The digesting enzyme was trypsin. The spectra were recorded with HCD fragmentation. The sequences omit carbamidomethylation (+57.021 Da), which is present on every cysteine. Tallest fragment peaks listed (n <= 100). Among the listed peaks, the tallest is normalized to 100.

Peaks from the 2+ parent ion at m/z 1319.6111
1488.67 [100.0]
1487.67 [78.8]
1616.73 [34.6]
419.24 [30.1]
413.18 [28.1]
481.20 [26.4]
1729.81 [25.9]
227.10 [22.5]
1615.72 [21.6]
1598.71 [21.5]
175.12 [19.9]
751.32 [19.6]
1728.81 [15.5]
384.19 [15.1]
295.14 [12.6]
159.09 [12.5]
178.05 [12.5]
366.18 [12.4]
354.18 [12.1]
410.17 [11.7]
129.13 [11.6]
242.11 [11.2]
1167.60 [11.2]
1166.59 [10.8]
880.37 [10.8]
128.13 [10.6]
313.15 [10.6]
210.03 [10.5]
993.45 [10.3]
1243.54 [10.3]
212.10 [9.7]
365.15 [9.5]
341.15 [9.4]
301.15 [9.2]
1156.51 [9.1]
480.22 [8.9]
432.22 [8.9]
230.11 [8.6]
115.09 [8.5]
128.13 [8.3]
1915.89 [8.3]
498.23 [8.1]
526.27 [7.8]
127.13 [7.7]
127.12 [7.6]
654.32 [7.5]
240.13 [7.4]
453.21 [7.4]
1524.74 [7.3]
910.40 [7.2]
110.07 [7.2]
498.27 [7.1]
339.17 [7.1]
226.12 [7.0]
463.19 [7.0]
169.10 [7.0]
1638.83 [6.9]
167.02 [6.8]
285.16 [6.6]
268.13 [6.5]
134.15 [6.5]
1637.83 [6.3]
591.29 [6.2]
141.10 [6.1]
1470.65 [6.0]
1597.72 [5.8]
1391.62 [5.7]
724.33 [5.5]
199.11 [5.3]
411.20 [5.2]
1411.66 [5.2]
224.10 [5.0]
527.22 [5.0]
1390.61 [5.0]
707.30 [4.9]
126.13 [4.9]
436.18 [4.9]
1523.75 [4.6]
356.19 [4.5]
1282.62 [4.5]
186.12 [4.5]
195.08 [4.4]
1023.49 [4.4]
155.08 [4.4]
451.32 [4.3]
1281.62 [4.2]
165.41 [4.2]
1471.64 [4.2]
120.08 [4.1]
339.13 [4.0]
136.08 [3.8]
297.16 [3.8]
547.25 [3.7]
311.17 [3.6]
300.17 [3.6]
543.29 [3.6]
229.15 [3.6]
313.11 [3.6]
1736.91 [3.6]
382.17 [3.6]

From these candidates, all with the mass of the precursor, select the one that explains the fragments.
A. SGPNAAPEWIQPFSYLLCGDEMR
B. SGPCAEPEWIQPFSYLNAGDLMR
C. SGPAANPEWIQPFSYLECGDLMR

SGPAANPEWIQPFSYLECGDLMR, option C.

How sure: 0.99
Annotation: {"120.08": "imm F", "136.08": "imm Y", "159.09": "imm W", "175.12": "y_1+", "224.10": "b_3-H2O+", "226.12": "int. GPA", "240.13": "int. PAA", "242.11": "b_3+", "285.16": "a_4+", "295.14": "b_4-H2O+", "297.16": "int. GPAA", "313.15": "b_4+", "341.15": "int. NPE", "354.18": "int. PAAN", "356.19": "a_5+", "366.18": "b_5-H2O+", "384.19": "b_5+", "413.18": "int. PEW", "419.24": "y_3+", "480.22": "b_6-H2O+", "481.20": "b_6-NH3+", "498.23": "b_6+", "526.27": "int. PEWI", "527.22": "int. NPEW", "591.29": "y_5+", "654.32": "int. PEWIQ", "707.30": "b_8-NH3+", "724.33": "b_8+", "751.32": "y_6+", "880.37": "y_7+", "910.40": "b_9+", "993.45": "y_8+", "1023.49": "b_10+", "1156.51": "y_9+", "1243.54": "y_10+", "1390.61": "y_11+", "1391.62": "y_11+ 13C", "1487.67": "y_12+", "1488.67": "y_12+ 13C", "1597.72": "y_13-H2O+", "1598.71": "y_13-NH3+", "1615.72": "y_13+", "1616.73": "y_13+ 13C", "1728.81": "y_14+", "1729.81": "y_14+ 13C"}